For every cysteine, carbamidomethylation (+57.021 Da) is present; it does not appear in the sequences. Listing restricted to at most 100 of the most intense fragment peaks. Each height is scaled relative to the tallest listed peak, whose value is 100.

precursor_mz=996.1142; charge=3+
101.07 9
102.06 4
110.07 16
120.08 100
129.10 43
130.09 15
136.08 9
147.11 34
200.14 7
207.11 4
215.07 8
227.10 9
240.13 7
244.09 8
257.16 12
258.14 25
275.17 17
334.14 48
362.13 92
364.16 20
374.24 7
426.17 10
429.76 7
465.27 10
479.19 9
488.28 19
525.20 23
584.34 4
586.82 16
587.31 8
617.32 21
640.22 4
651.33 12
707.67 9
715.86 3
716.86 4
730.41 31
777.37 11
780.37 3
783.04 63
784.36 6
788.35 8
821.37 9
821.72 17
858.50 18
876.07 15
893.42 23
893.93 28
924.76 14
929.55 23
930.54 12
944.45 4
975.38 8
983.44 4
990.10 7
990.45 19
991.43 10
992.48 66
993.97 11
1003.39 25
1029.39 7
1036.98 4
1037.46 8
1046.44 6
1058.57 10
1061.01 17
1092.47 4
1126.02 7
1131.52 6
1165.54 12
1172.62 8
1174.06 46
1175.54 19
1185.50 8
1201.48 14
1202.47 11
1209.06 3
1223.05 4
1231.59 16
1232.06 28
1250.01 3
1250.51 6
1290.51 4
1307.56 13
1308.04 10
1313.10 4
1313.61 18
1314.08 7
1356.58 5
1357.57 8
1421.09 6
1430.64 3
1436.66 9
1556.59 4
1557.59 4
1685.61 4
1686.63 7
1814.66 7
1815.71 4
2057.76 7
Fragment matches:
147.11 → y(1) +K
275.17 → y(2) +Q
374.24 → y(3) +V
488.28 → y(4) +N
617.32 → y(5) +E
730.41 → y(6) +I
858.50 → y(7) +K
429.76 → y(7)++
929.55 → y(8) +A
465.27 → y(8)++
1058.57 → y(9) +E
1172.62 → y(10) +N
586.82 → y(10)++
651.33 → y(11)++ +E
715.86 → y(12)++ +E
780.37 → y(13)++ +E
893.42 → y(15)++ +PE
992.48 → y(17)++ +PT
1061.01 → y(18)++ +H
1174.06 → y(20)++ +PE
1231.59 → y(21)++ +D
1313.10 → y(22)++ +Y
924.76 → y(23)+++ +F
215.07 → b(2) +(ac)-GD
362.13 → b(3) +F
525.20 → b(4) +Y
640.22 → b(5) +D
1003.39 → b(8) +PEH
1201.48 → b(10) +PT
1556.59 → b(13) +PEE
2057.76 → b(17)
1029.39 → b(17)++
1185.50 → b(20)++ +AKI
1250.01 → b(21)++ +E
1356.58 → b(23)++ +NV
129.10 → y(1)-H2O
130.09 → y(1)-NH3
257.16 → y(2)-H2O
258.14 → y(2)-NH3
1165.54 → y(20)-NH3++
1223.05 → y(21)-NH3++
334.14 → a(3)
975.38 → a(8)
990.10 → prec-H2O+++
990.45 → prec-NH3+++
200.14 → int(AK)
227.10 → int(PE)
244.09 → int(EN)
364.16 → int(PEH)
426.17 → int(DFY)
479.19 → int(DPEH)
101.07 → imm(Q)
102.06 → imm(E)
110.07 → imm(H)
120.08 → imm(F)
136.08 → imm(Y)
893.93 → y(15)++ 13C
1250.51 → b(21)++ 13C
1557.59 → b(13) 13C
Match: (ac)-GDFYDPEHPTPEEEENEAKIENVQK
Chance of being right: 99%
Lower-ranked matches: none in contention
Elemental formula: C129H188N32O50
Theoretical neutral mass: 2985.3152 Da
Share of listed intensity explained: 73%
Bond coverage: 20 of 24
From protein: Histone-lysine N-methyltransferase SETD2 (SETD2, Q9BYW2)
Position in protein: 13-37
Taxon: Homo sapiens

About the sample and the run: Organism(s): Homo sapiens. Sample details: strain: HEK293T; medium: DMEM with 10% fetal calf serum and 2 mM glutamine; method: Q Exactive, HCD, label-free. The peptide ions were fragmented by HCD.